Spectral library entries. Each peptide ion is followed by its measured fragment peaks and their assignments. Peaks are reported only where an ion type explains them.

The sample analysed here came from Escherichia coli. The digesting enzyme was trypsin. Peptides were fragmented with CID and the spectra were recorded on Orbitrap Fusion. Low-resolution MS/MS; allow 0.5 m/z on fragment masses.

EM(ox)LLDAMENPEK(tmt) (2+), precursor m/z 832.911
372.08(15) [b3-H2O]
376.25(13) [y1]
485.13(7) [b4-H2O]
600.23(15) [b5-H2O]
602.37(100) [y3]
671.29(33) [b6-H2O]
689.16(12) [b6]
694.82(7) [y10++]
699.39(9) [y4-NH3]
716.45(47) [y4]
717.44(8) [y4 isotope]
820.47(9) [b7]
824.15(59) [prec-H2O++]
845.39(23) [y5]
931.28(6) [b8-H2O]
949.42(19) [b8]
976.49(37) [y6]
977.37(6) [y6 isotope]
1046.47(10) [b9-NH3]
1047.49(24) [y7]
1063.35(28) [b9]
1064.36(5) [b9 isotope]
1162.54(33) [y8]
1275.58(10) [y9]
1276.51(6) [y9 isotope]
1289.49(14) [b11]
ID confidence: almost certain, 99%